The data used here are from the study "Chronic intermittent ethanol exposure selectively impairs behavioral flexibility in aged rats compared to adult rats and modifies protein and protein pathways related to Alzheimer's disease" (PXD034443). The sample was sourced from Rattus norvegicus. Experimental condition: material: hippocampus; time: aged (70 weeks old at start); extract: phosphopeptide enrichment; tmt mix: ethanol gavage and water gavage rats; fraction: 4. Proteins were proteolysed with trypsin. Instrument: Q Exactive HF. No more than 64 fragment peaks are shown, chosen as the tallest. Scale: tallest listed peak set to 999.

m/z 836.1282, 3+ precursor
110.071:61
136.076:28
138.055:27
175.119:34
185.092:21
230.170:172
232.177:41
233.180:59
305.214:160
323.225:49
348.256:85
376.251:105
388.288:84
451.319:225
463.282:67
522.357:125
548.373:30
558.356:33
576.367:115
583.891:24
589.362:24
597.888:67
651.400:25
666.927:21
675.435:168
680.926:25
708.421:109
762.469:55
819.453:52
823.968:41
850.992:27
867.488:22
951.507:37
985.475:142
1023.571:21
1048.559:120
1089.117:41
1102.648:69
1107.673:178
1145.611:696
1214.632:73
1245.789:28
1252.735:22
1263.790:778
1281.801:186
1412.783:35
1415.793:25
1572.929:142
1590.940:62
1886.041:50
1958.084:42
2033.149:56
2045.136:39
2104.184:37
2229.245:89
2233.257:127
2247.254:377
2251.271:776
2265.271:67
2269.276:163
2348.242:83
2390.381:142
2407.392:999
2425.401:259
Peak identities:
- whole tag, 305.214
- a_1, 348.256
- b_1, 376.251
- y_1, 451.319
- b_2, 463.282
- y_2, 522.357
- a_3, 548.373
- b_3-H2O, 558.356
- b_3, 576.367
- b_6^2, 597.888
- y_3, 651.400
- b_4, 675.435
- b_8-H3PO4^2, 680.926
- y_4, 708.421
- b_5, 762.469
- y_5-NH3, 819.453
- y_10-H3PO4^2, 823.968
- b_11-H3PO4^2, 850.992
- y_11-H3PO4^2, 867.488
- y_6, 951.507
- y_7, 1048.559
- y_8, 1145.611
- y_9-H3PO4, 1214.632
- b_7-H3PO4, 1263.790
- b_10-H3PO4, 1572.929
- b_14-H3PO4, 1958.084
- y_14-H3PO4, 2033.149
Peptide call: (tmtpro)-ASLVSK(tmtpro)S(ph)PPDQGEAK(tmtpro), 0.99
Formula: C88[13C]21H184N21[15N]6O36P; Calculated monoisotopic mass: 2505.3662 Da; Share of listed intensity explained: 43%; Bonds covered: 13 of 14; Precursor neutral mass: 2505.363 Da